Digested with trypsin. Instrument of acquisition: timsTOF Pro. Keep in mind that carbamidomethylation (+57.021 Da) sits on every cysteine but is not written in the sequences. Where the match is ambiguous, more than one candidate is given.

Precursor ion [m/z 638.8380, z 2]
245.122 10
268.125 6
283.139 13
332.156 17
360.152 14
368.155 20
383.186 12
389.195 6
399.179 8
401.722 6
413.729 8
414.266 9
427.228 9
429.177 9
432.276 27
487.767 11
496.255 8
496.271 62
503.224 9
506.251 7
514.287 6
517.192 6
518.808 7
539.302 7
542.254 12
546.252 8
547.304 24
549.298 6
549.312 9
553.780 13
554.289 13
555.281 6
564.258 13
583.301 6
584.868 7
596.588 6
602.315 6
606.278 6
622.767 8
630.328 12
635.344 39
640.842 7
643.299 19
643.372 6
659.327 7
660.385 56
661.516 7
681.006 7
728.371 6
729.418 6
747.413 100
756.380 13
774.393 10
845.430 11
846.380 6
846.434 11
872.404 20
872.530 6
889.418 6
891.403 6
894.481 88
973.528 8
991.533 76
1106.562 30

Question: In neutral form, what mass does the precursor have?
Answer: 1275.661 Da, where the mass equals 2 times (m/z − 1.00728).

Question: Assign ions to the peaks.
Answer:
432.276 → y4
547.304 → y5
660.385 → y6
747.413 → y7
894.481 → y8
991.533 → y9
496.271 → y9 2+
1106.562 → y10
553.780 → y10 2+
383.186 → b4
414.266 → y4-H2O
973.528 → y9-H2O
268.125 → b3-H2O
630.328 → p-NH3 2+
332.156 → PFS internal
360.152 → DPF internal

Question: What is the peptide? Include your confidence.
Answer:
1) GIDPFSLDTLAK [99%]

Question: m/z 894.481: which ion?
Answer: The annotation at m/z 894.481 is y8, which stands for the last 8 residues (FSLDTLAK), charge 1+.

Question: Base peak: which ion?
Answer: What appears at m/z 747.413 is y7, namely the last 7 residues (SLDTLAK), charge 1+.

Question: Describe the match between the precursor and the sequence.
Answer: The theoretical value, m/z 638.8428, yields a relative error of -7.5 ppm.

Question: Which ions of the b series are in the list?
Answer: b4.